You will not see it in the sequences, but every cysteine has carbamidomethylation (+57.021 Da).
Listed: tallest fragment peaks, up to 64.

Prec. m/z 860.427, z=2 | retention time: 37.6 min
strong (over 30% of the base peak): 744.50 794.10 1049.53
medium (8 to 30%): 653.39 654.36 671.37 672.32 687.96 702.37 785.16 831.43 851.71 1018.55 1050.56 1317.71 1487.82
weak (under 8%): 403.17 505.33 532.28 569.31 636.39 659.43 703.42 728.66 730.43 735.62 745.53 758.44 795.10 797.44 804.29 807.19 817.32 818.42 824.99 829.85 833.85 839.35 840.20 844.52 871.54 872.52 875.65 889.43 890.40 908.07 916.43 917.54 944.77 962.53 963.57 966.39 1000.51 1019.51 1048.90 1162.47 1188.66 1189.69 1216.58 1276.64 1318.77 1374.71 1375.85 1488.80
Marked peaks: 403.17 (y4); 532.28 (y5); 702.37 (y7); 831.43 (y8); 962.53 (y9); 1049.53 (y10); 1276.64 (y12); 671.37 (b6); 758.44 (b7); 889.43 (b8); 1018.55 (b9); 1188.66 (b11); 1317.71 (b12); 1374.71 (b13); 1487.82 (b14); 653.39 (b6-H2O); 654.36 (b6-NH3); 871.54 (b8-H2O); 1000.51 (b9-H2O); 730.43 (a7); 851.71 (precursor-H2O^2+); 672.32 (b6 13C); 703.42 (y7 13C); 890.40 (b8 13C); 963.57 (y9 13C); 1019.51 (b9 13C); 1050.56 (y10 13C); 1189.69 (b11 13C); 1318.77 (b12 13C); 1375.85 (b13 13C)
Candidate: TLTQNISMEGLEGLVD (prob. 99%)
Modified residues: none; Monoisotopic mass: 1718.8397 Da; Bond coverage: 9 of 15; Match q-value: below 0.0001; Precursor neutral mass: 1718.839 Da; Stretches of unproven order: T1-Q4, N5-I6, G10-L11, V15-D16

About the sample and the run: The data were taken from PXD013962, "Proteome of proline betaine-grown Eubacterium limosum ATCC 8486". Species of origin: Eubacterium limosum. Recorded for this sample: strain: ATCC 8486; material: cells; medium: defined medium with 50 mM proline betaine; treatment: growth substrate proline betaine. The digesting enzyme was trypsin. Instrument = Orbitrap Fusion. Expect fragment mass errors of up to 0.5 m/z.